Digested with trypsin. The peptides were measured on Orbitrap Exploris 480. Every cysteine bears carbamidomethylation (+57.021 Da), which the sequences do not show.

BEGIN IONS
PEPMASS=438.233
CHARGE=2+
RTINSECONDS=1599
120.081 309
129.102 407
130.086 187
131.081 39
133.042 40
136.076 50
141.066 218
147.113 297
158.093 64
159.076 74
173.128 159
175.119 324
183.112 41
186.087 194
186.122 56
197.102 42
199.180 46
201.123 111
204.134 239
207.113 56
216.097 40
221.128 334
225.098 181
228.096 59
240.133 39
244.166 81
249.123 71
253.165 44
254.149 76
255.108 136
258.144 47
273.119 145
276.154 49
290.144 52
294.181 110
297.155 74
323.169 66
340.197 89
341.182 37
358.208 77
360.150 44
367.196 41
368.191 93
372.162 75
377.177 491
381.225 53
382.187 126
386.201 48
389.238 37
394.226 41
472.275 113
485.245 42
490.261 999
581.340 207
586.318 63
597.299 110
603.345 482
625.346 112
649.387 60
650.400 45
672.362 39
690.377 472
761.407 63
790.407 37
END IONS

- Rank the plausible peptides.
  * GGASLISDR (prob. 99%)

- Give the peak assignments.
  131.081 is internal AS-CO | 141.066 is internal AS-H2O | 158.093 is a3 | 159.076 is internal AS | 173.128 is internal SL-CO | 175.119 is y1 | 183.112 is internal SL-H2O | 186.087 is b3 | 201.123 is internal SL | 216.097 is internal GAS | 255.108 is b4-H2O | 273.119 is b4 | 290.144 is y2 | 358.208 is a5 | 360.150 is y3-NH3 | 368.191 is b5-H2O | 377.177 is y3 | 386.201 is b5 | 490.261 is y4 | 586.318 is b7 | 603.345 is y5 | 672.362 is y6-H2O | 690.377 is y6 | 761.407 is y7

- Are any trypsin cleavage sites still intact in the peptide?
  Count: 0.

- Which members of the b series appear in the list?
  b3, b4, b5 and b7.

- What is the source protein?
  Vitamin K-dependent protein C (A0A8C4GQZ9), residues 187 to 195 (other genes whose proteins hold it: 1).

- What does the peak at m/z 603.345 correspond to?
  It is y5 at m/z 603.345: the last 5 residues (LISDR), charge 1+.